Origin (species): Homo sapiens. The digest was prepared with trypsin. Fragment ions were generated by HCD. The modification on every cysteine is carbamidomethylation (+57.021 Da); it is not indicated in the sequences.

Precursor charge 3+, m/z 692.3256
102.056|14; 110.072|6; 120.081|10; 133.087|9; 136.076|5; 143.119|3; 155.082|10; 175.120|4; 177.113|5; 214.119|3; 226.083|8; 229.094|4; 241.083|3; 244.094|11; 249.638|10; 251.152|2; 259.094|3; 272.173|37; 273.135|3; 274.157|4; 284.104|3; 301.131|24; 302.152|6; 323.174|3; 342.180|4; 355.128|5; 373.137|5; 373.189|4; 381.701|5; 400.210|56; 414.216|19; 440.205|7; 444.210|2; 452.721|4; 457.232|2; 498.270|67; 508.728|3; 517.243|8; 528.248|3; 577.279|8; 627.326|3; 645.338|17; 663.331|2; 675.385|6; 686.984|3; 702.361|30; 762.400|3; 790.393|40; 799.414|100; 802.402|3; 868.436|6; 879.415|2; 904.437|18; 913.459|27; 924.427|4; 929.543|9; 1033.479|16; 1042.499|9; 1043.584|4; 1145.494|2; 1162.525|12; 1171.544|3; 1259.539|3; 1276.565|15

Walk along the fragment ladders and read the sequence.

The neutral mass is 2073.955 Da for the 3+ precursor at m/z 692.3256.

y ions read from the C-terminal end; the starting point is water plus a proton (19.018):
y1 175.120: +156.102 = R
y2 272.173: +97.053 = P
y4 498.270: +226.097 = a mass that would fit E + P
y5 645.338: +147.068 = F
y6 702.361: +57.023 = G
y7 799.414: +97.053 = P
y8 913.459: +114.045 = N
y9 1042.499: +129.040 = E
y10 1171.544: +129.045 = E
The last y ion falls 903.42 short of MH+, which corresponds to a gap, not read here

b ladder (N-terminus first), start = proton (1.007):
b2 301.131: +300.124 = a mass that would fit H + Y, or N + W
b3 414.216: +113.085 = L/I
b4 577.279: +163.063 = Y
b6 790.393: +213.114 = a mass that would fit G + R, or N + V
b7 904.437: +114.044 = N
b8 1033.479: +129.042 = E
b9 1162.525: +129.046 = E
b10 1276.565: +114.040 = N

Reading, N- to C-terminus: [gap 300.124]LY[gap 213.114]NEENPGF[gap 226.097]PR (unresolved stretches are given as masses). I and L are not distinguished.

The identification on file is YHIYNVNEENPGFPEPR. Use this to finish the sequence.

YH weighs 300.122, for the gap of 300.124.
NV weighs 213.111, for the gap of 213.114.
PE weighs 226.095, for the gap of 226.097.
Whole peptide: calculated 2073.954 Da, measured 2073.955.

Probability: 99%
Assigned peaks:
* 799.414 = y7
* 498.270 = y4
* 400.210 = y7 2+
* 790.393 = b6
* 272.173 = y2
* 702.361 = y6
* 913.459 = y8
* 301.131 = b2
* 414.216 = b3
* 904.437 = b7
* 645.338 = y5
* 1033.479 = b8
* 1276.565 = b10
* 102.056 = immonium E
* 1162.525 = b9
* 244.094 = internal-NE
* 120.081 = immonium F
* 249.638 = y4 2+
* 155.082 = internal-PG
* 1042.499 = y9
* 517.243 = b8 2+
* 577.279 = b4
* 226.083 = internal-NE-H2O
* 110.072 = immonium H
* 302.152 = internal-PGF
* 373.137 = internal-NEE
* 355.128 = internal-NEE-H2O
* 136.076 = immonium Y
* 175.120 = y1
* 452.721 = b7 2+
* 1259.539 = b10-NH3
* 214.119 = internal-NV
* 241.083 = internal-EE-H2O
* 508.728 = b8-NH3 2+
* 762.400 = a6
* 273.135 = a2
* 323.174 = y5 2+
* 259.094 = internal-EE
* 627.326 = y5-H2O
* 528.248 = internal-PGFPE
* 1171.544 = y10
* 444.210 = b7-NH3 2+
* 1145.494 = b9-NH3
* 457.232 = y8 2+
* 879.415 = y15-NH3 2+
* 251.152 = internal-HI